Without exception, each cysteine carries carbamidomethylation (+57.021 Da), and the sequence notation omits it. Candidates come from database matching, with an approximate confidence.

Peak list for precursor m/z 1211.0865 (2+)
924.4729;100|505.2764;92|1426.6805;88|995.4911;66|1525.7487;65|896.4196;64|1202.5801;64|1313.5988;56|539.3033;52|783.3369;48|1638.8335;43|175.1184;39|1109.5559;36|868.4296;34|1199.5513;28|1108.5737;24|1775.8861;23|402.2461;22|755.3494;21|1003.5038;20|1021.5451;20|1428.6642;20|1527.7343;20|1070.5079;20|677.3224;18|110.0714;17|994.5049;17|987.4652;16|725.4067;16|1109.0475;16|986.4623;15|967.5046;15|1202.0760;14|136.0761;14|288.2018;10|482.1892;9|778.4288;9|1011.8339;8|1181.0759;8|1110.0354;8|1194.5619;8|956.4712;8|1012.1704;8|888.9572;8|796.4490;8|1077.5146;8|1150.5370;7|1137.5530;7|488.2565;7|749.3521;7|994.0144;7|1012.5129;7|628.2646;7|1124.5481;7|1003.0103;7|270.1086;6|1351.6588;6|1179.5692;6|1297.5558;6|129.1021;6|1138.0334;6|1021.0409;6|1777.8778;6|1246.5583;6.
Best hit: FGPDTQHLVLNENCASVHNLR
Conf.: 0.99
Formula: C103H161N33O33S
Share of listed intensity explained: 64%
Bond coverage: 16 of 20
Organism: Homo sapiens
Measured neutral mass: 2420.158 Da
Residues whose order the peaks leave open: P3-D4, T5-Q6, C14-A15, S16-V17
Assignments: 110.0714 is imm(H); 175.1184 is y1; 270.1086 is internal-GPD; 288.2018 is y2; 402.2461 is y3; 539.3033 is y4; 628.2646 is b6-H2O; 725.4067 is y6; 755.3494 is a7; 778.4288 is y7-H2O; 783.3369 is b7; 868.4296 is a8; 896.4196 is b8; 956.4712 is y8; 995.4911 is b9; 1003.0103 is y17^2; 1070.5079 is y9; 1108.5737 is b10; 1109.0475 is y19^2; 1109.5559 is y19^2 13C; 1137.5530 is y20^2; 1199.5513 is y10; 1202.0760 is precursor-H2O^2; 1202.5801 is precursor-NH3^2; 1313.5988 is y11; 1351.6588 is b12; 1426.6805 is y12; 1525.7487 is y13; 1638.8335 is y14; 1775.8861 is y15

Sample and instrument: The sample analysed here came from Homo sapiens. Experimental condition: run type: fraction series; strain: MHCC97H; material: cells; health: hepatocellular carcinoma; method: Q Exactive, data-dependent LC-MS/MS. Fragmentation method: HCD.